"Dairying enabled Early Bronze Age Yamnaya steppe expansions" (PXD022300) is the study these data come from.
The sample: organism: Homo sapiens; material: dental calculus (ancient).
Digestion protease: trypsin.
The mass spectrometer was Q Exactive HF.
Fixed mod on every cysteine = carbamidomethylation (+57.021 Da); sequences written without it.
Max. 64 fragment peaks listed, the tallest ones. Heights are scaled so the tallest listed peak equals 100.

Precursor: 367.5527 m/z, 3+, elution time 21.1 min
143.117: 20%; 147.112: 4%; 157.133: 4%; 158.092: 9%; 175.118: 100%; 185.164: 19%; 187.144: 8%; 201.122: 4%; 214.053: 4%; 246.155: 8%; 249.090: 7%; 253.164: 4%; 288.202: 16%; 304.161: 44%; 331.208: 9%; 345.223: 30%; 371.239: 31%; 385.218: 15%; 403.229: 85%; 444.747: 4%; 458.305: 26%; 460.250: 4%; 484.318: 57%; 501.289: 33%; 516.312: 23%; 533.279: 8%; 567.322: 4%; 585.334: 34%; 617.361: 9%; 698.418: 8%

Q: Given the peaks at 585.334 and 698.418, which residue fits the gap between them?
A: Gap: 113.084 | Match: leucine or isoleucine (L/I) | Residue mass: 113.084

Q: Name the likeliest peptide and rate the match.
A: VLRDTLVER [0.99]

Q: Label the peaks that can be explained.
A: 158.09: y1-NH3; 175.12: y1; 185.16: a2; 304.16: y2; 385.22: y3-H2O; 403.23: y3; 444.75: y7^2+; 501.29: y8^2+; 516.31: y4; 567.32: b5-H2O; 585.33: b5; 617.36: y5; 698.42: b6

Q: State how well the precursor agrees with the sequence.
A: With a calculated m/z of 367.5523, the error comes to +1.2 ppm.

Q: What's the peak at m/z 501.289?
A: For m/z 501.289, the assignment is y8^2+: the last 8 residues (LRDTLVER), charge 2+.

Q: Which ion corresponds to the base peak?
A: m/z 175.118 represents y1, namely the last residue (R), charge 1+.

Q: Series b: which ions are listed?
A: b5 and b6.